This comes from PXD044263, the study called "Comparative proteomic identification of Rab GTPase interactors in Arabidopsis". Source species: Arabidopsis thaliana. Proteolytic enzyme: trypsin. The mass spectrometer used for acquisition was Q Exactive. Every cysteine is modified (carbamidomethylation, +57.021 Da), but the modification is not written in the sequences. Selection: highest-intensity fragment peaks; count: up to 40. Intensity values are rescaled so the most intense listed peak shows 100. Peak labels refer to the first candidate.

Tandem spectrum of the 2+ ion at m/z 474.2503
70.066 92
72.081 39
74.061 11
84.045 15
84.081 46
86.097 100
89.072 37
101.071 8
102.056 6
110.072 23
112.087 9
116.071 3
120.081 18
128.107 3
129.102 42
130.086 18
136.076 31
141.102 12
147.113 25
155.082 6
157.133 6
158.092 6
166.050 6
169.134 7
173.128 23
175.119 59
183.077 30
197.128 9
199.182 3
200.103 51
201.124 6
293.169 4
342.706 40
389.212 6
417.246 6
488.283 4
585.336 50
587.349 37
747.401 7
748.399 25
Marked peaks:
y1: 175.119
y3: 389.212
y4: 488.283
y5: 585.336
y5(2+): 293.169
y6: 748.399
b2: 200.103
y1-NH3: 158.092
b2-NH3: 183.077
internal PV-CO: 169.134
internal PV: 197.128
imm. P: 70.066
imm. V: 72.081
imm. Q-NH3: 84.045
imm. Q: 101.071
imm. R-NH3: 112.087
imm. Y: 136.076
Peptide: AQYPVVDR
How sure: 99%
Modified residues: none; Precursor mass error: -1.2 ppm; Matched intensity: 48%; Cleavages seen: 5 of 7; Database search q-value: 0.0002; Protein: At4g16450 (DL4250W, Q84W12); Position in protein: 11-18; Organism: Arabidopsis thaliana; Precursor neutral mass: 946.486 Da